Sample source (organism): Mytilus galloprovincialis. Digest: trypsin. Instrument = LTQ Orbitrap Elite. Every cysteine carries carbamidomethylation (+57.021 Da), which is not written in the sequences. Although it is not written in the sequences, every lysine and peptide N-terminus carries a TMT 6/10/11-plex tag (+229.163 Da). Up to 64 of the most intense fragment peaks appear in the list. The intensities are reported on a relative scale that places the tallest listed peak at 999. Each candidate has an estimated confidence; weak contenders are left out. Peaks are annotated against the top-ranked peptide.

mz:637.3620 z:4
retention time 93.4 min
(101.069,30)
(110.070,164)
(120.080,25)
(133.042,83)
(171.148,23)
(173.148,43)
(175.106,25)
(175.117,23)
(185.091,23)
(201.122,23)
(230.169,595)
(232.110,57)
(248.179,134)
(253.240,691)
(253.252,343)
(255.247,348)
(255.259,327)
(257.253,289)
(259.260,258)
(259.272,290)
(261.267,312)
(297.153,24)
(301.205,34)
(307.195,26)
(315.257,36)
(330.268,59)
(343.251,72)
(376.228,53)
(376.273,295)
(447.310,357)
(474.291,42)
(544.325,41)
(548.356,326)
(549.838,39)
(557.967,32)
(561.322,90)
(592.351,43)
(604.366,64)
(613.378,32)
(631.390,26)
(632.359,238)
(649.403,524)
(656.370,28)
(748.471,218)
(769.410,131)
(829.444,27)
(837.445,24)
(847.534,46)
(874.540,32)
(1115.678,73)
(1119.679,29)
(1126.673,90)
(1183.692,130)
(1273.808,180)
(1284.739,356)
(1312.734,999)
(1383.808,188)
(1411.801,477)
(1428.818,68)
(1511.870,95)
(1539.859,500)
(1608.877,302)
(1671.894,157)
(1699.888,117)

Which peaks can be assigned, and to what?
101.07 Imm-Q
110.07 Imm-H
133.04 Imm-C(cam)
201.12 internal-VT
230.17 tag ion
315.26 a1
343.25 b1
376.23 b6(3+)
376.27 y1
447.31 y2
474.29 b2
544.33 internal-KGE
548.36 y3
561.32 b3
592.35 b7(2+)
604.37 a4
631.39 y4-H2O
632.36 b4
649.40 y4
748.47 y5
769.41 b5
847.53 y6
1126.67 b6
1183.69 b7
1284.74 a8
1312.73 b8
1383.81 a9
1411.80 b9
1511.87 a10
1539.86 b10
1671.89 a11
1699.89 b11

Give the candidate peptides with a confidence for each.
{"IMSAHKGEVQCVVTTAK": "99%"}

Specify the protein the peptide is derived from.
Oligomycin sensitivity conferral protein (MGAL_10B052237, A0A8B6F8A8), residues 127 to 143.

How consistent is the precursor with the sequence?
Theoretical m/z = 637.3655, thus error = -5.5 ppm.